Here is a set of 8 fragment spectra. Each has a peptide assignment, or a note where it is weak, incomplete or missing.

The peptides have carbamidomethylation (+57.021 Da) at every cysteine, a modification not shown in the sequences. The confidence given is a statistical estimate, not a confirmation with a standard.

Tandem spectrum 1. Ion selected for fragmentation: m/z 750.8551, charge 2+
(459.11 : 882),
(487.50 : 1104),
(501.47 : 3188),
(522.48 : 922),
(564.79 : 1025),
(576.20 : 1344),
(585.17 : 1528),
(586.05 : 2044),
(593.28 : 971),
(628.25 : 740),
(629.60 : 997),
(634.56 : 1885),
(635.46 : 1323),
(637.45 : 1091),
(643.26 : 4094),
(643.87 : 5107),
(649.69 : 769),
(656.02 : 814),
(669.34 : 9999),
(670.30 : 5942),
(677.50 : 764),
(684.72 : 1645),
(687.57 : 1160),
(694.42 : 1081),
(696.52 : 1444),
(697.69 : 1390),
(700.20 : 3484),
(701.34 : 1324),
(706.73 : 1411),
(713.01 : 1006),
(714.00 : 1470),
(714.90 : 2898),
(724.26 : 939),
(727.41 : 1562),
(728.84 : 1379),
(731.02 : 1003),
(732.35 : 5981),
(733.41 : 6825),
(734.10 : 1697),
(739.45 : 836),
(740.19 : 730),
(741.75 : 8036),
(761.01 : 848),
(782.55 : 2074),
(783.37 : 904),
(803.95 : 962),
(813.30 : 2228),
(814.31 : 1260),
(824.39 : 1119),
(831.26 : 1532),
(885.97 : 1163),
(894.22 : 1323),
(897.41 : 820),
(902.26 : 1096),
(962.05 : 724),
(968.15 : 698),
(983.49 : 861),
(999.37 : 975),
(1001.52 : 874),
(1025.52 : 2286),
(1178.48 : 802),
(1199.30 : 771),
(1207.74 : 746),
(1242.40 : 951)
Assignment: EQESEDLPAPTGAR at M+1 (confidence 85%)
Formula: C61H98N18O26
Monoisotopic mass: 1498.6900 Da
Backbone bonds with an ion: 4 of 13
Protein: AIG1-type G domain-containing protein (KP509_01G052900, A0A8T2VGX8)
Measured neutral mass: 1499.696 Da (M+1 peak)
Order taken from the database: E1-E5, P8-A9, P10-R14
Peak assignments:
669.34: y7
741.75: precursor-H2O++
700.20: b6-H2O
501.47: y5
813.30: b7-H2O
782.55: y8
831.26: b7
585.17: b5-H2O
999.37: b9
783.37: y8 isotope
897.41: y9

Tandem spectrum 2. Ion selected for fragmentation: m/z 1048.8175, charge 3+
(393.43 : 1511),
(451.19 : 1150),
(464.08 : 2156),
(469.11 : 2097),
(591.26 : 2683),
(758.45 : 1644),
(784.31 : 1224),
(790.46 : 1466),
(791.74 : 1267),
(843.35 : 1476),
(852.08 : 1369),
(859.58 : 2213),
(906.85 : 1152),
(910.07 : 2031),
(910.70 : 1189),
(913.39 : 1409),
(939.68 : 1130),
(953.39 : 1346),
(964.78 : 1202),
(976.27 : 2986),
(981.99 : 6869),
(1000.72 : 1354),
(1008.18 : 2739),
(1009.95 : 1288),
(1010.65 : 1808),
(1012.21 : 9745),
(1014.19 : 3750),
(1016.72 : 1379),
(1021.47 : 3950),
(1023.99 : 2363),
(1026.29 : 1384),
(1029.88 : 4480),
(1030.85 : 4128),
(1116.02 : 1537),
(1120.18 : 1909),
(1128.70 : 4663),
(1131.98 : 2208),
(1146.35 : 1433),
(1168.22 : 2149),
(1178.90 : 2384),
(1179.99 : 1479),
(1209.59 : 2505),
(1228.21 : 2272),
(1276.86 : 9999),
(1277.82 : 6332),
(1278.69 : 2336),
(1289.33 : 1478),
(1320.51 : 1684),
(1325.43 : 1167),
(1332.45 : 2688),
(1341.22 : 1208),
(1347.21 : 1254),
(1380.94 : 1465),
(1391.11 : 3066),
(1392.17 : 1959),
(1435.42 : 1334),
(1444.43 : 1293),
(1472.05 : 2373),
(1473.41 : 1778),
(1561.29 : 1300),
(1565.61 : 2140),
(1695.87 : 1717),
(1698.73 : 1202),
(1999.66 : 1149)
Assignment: AQYVEPVTQENDNTSIDLPDHEEEELK at M+2 (confidence 70%); else AQYVEPVTQENDN[+0.9840]TSIDLPDHEEEELK at M+1 (confidence 10%); else AQYVEPVTQEN[+0.9840]DNTSIDLPDHEEEELK at M+1 (confidence 5%)
Deamidation and a 13C precursor both add about 1 Da.
Protein: Uncharacterized protein (KP509_34G055000, A0A8T2QK62)
Measured neutral mass: 3143.431 Da (M+2 peak)
Peak assignments for the first candidate:
1276.86: y22++
981.99: y25+++
1391.11: y24++
591.26: b5
1178.90: y20++
1472.05: y25++
1228.21: y21++
758.45: y6-H2O
913.39: y7
1000.72: b18-H2O++
953.39: b17++
1009.95: b18++
1341.22: y23++

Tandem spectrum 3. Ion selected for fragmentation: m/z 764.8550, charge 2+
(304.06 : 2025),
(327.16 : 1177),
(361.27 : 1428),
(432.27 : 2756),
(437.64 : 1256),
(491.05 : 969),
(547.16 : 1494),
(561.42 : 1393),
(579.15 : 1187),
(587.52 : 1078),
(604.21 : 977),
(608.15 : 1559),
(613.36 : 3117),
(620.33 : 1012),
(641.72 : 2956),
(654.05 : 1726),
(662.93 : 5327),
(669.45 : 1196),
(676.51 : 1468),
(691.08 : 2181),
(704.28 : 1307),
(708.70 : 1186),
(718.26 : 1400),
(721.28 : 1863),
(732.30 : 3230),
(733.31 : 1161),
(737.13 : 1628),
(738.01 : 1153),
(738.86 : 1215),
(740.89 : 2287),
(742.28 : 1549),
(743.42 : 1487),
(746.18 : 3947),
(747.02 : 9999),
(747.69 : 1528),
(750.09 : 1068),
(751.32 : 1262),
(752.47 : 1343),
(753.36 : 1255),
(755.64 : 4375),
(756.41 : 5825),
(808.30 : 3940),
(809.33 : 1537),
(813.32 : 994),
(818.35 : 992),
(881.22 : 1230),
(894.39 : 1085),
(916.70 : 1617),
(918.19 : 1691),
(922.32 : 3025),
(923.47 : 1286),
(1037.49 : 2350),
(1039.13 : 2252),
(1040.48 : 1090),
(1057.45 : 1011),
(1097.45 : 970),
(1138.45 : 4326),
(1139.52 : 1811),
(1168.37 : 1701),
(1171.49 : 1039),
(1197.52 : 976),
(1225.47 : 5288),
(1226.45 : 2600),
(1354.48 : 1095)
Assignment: GFVSTDNN[+0.9840]GGFASVR (confidence 90%)
Formula: C65H97N19O24
Monoisotopic mass: 1527.6954 Da
Backbone bonds with an ion: 9 of 14
Protein: Uncharacterized protein (KP509_38G046400, A0A8T2Q3I6)
Measured neutral mass: 1527.695 Da
Order taken from the database: G1-F2, N8-F11, S13-V14
Peak assignments:
662.93: y13++
1225.47: y12
755.64: precursor-H2O++
1138.45: y11
808.30: y8
613.36: y12++
922.32: y9
432.27: y4
1226.45: y12 isotope
1037.49: y10
304.06: b3
721.28: b7
1139.52: y11 isotope
1168.37: b12
809.33: y8 isotope
361.27: y3
704.28: b7-NH3
923.47: y9 isotope
579.15: y5 or a6
1354.48: b14
818.35: b8-H2O
1097.45: b11

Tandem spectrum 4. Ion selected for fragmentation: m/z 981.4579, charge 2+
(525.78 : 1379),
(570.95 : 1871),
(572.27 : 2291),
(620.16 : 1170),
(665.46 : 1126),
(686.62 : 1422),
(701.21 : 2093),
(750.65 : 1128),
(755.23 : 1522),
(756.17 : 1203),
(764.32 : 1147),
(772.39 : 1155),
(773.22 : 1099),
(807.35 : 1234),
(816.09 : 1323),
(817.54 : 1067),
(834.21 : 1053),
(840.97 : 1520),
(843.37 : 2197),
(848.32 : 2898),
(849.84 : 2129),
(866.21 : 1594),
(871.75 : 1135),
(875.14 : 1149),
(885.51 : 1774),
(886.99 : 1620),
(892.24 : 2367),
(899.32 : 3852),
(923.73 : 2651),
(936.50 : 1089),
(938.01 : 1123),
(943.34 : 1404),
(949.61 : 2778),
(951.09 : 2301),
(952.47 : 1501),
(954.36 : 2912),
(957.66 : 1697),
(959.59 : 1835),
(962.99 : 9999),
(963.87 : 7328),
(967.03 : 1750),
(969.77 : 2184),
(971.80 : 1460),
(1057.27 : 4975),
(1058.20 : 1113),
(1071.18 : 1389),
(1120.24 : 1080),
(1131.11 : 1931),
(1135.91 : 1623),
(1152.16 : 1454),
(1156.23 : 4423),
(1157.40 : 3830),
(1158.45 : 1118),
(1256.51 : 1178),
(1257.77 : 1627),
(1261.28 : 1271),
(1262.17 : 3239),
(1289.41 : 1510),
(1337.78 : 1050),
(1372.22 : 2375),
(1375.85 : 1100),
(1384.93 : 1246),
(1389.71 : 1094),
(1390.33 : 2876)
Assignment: YYTYDVVNEDQPIWR at M+1 (confidence 98%)
Formula: C91H125N21O28
Monoisotopic mass: 1959.9003 Da
Backbone bonds with an ion: 6 of 14
Protein: Uncharacterized protein (KP509_24G014100, A0A8T2RSQ9)
Measured neutral mass: 1960.901 Da (M+1 peak)
Order taken from the database: Y2-V6, E9-D10, P12-R15
Peak assignments:
1057.27: y8
1156.23: y9
899.32: y14++
1157.40: y9 isotope
1262.17: b10
1390.33: b11
1372.22: b11-H2O
570.95: y4
971.80: precursor-H2O++
943.34: y7
1058.20: y8 isotope

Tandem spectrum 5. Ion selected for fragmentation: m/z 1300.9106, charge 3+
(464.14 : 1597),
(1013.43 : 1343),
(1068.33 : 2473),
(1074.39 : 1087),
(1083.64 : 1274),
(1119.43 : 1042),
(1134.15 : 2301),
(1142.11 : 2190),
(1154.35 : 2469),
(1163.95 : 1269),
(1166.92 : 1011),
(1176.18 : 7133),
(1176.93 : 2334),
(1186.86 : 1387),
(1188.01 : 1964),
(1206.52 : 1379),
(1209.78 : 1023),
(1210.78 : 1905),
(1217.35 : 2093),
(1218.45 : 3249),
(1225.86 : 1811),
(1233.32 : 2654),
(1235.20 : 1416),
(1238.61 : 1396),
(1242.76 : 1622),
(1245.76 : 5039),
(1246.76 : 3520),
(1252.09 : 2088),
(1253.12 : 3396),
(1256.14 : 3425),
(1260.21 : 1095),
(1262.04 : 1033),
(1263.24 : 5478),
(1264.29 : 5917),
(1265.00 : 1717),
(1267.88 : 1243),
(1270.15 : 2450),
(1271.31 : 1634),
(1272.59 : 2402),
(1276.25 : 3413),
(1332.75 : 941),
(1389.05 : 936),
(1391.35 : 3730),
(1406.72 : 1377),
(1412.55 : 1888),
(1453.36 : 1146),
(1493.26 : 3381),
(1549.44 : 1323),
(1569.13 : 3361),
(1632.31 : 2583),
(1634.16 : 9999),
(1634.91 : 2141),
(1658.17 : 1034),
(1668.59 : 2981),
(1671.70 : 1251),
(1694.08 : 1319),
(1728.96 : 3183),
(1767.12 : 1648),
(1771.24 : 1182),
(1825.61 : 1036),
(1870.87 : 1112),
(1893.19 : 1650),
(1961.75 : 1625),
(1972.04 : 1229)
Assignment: AM[+15.9949]ETSVPSSNVVSEDPSSAQGVEDVSQEGNTAETTESK at M+1 (confidence 60%)
Measured neutral mass: 3899.710 Da (M+1 peak)
Peak assignments:
1176.18: y23++
1391.35: y27++
1218.45: b12
1668.59: b33++
1210.78: b24++
464.14: y4
1406.72: a14
1260.21: b25++
1119.43: b11
1332.75: y26-H2O++

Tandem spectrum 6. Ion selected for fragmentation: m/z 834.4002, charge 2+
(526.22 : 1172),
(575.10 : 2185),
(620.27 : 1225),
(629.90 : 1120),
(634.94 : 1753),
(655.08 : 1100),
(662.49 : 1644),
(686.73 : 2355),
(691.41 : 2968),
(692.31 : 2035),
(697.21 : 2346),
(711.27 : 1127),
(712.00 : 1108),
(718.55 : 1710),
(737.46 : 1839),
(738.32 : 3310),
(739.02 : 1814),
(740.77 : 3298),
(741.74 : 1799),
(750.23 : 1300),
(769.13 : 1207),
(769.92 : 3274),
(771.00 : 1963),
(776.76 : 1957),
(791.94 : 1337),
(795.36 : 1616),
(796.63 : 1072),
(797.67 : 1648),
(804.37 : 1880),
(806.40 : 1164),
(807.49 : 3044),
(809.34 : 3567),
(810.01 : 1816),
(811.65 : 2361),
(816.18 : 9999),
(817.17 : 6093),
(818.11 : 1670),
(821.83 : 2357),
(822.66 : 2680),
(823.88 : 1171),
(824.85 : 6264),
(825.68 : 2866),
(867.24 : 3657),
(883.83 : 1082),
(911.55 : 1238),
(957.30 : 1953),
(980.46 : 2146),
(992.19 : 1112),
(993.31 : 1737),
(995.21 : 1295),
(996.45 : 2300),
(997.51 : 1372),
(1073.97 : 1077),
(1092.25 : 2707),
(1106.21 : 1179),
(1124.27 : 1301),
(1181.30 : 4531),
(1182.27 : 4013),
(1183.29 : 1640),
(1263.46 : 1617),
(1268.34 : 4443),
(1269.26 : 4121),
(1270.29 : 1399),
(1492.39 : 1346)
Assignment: GEVLSGEQEYSEIAR at M+1 (confidence 99%)
Formula: C70H111N19O28
Monoisotopic mass: 1665.7846 Da
Backbone bonds with an ion: 10 of 14
Protein: Vitamin K epoxide reductase domain-containing protein (KP509_12G007300, A0A8T2TKN2)
Measured neutral mass: 1666.786 Da (M+1 peak)
Order taken from the database: G1-E2, S11-A14
Peak assignments:
824.85: precursor-H2O++
1181.30: y10
1268.34: y11
1269.26: y11 isotope
1182.27: y10 isotope
867.24: y7
738.32: y6
740.77: y13++
691.41: y12++
1092.25: b10
575.10: y5
1492.39: b14
1124.27: y9
995.21: y8

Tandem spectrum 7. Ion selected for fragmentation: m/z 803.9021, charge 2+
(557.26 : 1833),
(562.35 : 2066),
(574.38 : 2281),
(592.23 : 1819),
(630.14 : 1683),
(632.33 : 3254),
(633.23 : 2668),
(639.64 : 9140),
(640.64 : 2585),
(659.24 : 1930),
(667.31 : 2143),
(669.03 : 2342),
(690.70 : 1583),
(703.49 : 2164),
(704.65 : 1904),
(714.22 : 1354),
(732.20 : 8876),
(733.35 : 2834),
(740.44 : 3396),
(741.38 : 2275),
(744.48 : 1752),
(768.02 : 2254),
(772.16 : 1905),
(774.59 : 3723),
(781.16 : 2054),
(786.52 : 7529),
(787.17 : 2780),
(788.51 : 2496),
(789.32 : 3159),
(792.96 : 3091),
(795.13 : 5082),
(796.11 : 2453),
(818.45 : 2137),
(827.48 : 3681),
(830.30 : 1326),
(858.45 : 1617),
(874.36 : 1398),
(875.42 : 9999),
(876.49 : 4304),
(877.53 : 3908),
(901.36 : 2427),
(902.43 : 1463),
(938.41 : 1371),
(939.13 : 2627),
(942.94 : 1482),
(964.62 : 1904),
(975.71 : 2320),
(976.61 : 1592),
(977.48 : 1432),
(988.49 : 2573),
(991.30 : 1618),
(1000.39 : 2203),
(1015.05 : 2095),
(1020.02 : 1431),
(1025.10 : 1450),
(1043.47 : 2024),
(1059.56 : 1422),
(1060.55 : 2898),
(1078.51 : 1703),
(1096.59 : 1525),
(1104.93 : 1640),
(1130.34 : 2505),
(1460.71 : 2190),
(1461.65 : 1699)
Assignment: YLAEAALGDAN[+0.9840]ADAIK (confidence 90%)
Formula: C70H111N17O26
Monoisotopic mass: 1605.7886 Da
Backbone bonds with an ion: 8 of 15
Measured neutral mass: 1605.790 Da
Order taken from the database: Y1-E4, N11-I15
Peak assignments:
875.42: y9
732.20: b7
795.13: precursor-H2O++
876.49: y9 isotope
632.33: y6
789.32: b8
733.35: b7 isotope
988.49: y10
1130.34: y12
1460.71: b15
703.49: y7
818.45: y8
1461.65: b15 isotope
1059.56: y11
714.22: b7-H2O

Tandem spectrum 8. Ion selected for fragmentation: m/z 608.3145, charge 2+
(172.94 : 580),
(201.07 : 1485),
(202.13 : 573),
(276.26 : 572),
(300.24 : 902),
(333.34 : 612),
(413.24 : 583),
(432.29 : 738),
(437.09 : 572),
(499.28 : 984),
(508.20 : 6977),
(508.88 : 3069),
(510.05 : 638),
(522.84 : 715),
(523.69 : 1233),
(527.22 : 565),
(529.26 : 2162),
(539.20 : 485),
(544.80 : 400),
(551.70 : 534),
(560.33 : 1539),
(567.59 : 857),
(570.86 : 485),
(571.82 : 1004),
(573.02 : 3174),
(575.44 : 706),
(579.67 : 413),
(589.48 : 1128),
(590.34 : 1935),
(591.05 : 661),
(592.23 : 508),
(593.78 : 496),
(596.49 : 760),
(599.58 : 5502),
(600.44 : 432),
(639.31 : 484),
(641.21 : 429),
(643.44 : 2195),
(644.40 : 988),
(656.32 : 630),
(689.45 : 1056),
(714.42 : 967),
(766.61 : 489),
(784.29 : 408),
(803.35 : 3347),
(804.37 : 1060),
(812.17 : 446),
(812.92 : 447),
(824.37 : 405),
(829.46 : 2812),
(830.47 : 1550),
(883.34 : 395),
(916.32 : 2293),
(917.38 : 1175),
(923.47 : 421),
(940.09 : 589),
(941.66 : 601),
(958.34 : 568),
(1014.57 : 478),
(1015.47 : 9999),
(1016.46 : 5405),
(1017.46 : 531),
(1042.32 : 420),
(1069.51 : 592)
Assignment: SIGEN[+0.9840]ANPVSVK (confidence 95%)
Formula: C51H86N14O20
Monoisotopic mass: 1214.6143 Da
Backbone bonds with an ion: 8 of 11
Protein: Photosystem I reaction center subunit II, chloroplastic (KP509_14G082100, A0A8T2TBF8)
Measured neutral mass: 1214.614 Da
Order taken from the database: S1-I2, G3-E4, S10-V11
Peak assignments:
1015.47: y10
508.20: y10++
599.58: precursor-H2O++
1016.46: y10 isotope
573.02: b6
829.46: y8
643.44: y6
529.26: y5
830.47: y8 isotope
201.07: b2
644.40: y6 isotope
499.28: y10-H2O++
714.42: y7
432.29: y4
1069.51: b11
784.29: b8
883.34: b9

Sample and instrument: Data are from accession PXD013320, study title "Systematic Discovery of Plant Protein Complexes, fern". Organism(s): Ceratopteris richardii. Peptides were produced with trypsin as the protease. Measurements were performed with Orbitrap Fusion as the instrument. Fragment m/z values are accurate only to about 0.5.